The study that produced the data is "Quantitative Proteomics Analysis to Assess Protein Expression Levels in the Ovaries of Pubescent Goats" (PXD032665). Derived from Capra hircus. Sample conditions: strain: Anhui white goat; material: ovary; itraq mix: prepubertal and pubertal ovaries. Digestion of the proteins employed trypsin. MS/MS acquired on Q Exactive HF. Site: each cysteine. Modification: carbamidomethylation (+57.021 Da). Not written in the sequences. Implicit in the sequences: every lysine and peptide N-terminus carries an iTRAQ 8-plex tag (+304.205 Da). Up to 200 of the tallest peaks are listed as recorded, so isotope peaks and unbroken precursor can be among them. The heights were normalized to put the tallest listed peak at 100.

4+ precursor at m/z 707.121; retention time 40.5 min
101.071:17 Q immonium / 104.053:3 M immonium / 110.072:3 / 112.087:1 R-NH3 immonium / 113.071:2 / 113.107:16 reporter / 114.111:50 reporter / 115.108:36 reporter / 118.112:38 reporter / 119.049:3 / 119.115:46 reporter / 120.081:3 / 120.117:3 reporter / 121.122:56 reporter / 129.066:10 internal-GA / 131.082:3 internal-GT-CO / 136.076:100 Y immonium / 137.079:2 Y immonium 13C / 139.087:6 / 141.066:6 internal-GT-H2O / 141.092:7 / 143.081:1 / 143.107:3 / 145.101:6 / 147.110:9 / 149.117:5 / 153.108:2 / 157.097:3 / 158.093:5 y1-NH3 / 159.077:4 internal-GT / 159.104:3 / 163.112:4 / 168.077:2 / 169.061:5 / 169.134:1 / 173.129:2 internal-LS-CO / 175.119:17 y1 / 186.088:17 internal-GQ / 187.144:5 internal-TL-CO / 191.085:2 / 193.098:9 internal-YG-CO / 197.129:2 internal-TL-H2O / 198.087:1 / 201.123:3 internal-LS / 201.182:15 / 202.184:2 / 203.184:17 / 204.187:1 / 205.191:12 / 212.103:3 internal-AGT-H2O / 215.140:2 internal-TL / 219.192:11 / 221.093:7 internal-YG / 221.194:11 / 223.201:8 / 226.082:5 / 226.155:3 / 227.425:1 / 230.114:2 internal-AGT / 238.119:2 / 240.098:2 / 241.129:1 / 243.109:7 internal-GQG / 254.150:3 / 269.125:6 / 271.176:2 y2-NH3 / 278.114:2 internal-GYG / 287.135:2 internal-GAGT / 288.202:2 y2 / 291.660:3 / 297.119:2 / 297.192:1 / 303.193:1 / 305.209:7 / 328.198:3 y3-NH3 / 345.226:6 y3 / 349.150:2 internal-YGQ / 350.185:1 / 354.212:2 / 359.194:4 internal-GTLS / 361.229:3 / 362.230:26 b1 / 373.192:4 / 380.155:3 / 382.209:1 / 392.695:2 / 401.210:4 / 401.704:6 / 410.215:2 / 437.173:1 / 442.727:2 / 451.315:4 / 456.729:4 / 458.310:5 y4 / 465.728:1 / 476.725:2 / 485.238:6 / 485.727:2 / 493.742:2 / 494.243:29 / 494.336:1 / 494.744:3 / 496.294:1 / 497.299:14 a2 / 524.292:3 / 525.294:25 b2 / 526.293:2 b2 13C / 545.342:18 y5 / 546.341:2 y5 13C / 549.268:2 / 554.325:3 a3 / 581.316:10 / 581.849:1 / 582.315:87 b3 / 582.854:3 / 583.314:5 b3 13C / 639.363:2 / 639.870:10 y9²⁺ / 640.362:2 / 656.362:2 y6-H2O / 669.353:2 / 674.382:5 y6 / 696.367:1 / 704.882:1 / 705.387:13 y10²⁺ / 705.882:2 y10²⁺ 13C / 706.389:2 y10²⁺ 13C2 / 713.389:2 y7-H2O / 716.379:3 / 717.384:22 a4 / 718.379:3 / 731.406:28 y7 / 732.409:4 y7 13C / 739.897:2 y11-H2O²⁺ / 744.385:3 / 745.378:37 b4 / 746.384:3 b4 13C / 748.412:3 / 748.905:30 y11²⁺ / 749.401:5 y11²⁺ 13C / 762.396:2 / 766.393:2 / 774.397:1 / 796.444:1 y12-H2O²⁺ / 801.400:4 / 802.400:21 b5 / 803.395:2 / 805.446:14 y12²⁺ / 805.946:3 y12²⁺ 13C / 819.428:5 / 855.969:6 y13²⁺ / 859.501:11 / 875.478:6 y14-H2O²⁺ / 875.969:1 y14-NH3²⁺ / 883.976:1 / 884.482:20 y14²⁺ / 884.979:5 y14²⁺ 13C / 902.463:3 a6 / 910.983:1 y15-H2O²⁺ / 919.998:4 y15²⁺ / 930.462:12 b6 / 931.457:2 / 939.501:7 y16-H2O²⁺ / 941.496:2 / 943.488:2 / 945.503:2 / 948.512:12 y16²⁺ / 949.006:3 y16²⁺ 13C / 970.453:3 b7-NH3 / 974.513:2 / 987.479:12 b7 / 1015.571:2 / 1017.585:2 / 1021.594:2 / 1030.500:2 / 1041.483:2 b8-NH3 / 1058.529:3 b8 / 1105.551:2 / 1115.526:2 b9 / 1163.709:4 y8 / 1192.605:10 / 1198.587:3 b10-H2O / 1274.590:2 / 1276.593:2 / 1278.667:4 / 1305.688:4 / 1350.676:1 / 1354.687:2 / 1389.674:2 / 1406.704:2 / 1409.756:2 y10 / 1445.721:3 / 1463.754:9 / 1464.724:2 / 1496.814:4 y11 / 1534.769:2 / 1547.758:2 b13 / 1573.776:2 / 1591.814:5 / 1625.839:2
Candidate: GYGYGQGAGTLSMDKGESLGIR
ID confidence: 99%
Competing matches: n/a
Modifications: only the fixed ones | Molecular formula: C108[13C]14H197N33[15N]2O39S | Monoisotopic mass: 2824.4639 Da | Intensity explained: 71% | Bond coverage: 21 of 21 | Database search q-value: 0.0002 | From protein: Cysteine and glycine-rich protein 1 (CSRP1, A0A8C2R4C2) | Protein's organism: Capra hircus | Measured neutral mass: 2824.455 Da